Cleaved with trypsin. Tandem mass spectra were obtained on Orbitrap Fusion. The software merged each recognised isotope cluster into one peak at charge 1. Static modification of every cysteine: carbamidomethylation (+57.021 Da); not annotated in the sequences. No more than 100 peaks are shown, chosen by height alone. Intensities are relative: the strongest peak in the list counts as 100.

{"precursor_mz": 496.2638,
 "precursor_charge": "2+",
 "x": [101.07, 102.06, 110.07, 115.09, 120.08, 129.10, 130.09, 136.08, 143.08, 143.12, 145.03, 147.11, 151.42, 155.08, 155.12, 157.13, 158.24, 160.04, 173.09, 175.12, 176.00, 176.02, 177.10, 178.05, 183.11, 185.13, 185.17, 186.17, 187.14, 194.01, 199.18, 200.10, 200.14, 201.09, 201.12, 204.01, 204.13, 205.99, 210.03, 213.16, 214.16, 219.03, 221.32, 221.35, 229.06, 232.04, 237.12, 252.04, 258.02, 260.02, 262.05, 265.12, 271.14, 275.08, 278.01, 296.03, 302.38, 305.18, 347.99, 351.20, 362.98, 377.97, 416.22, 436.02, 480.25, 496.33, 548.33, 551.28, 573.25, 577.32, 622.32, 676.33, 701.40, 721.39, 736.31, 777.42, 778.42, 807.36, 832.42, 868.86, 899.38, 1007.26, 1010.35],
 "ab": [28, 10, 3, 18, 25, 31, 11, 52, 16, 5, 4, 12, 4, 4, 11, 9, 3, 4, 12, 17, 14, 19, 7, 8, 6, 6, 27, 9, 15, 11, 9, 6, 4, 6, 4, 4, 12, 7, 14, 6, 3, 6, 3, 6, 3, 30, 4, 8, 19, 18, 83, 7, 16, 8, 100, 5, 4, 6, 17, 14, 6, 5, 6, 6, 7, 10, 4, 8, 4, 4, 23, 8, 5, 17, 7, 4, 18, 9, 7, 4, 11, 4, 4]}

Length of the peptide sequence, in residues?
It has 10 residues.

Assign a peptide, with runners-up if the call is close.
AAQVAAEFGK - high, 99%

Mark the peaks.
| m/z | ion |
|---|---|
| 129.10 | y1-H2O |
| 101.07 | immonium Q |
| 120.08 | immonium F |
| 622.32 | y6 |
| 115.09 | a2 |
| 721.39 | y7 |
| 143.08 | b2 |
| 271.14 | b3 |
| 351.20 | y3 |
| 204.13 | y2 |
| 147.11 | y1 |
| 130.09 | y1-NH3 |
| 102.06 | immonium E |
| 551.28 | y5 |
| 480.25 | y4 |
| 832.42 | y8-NH3 |
| 416.22 | y8-H2O^2 |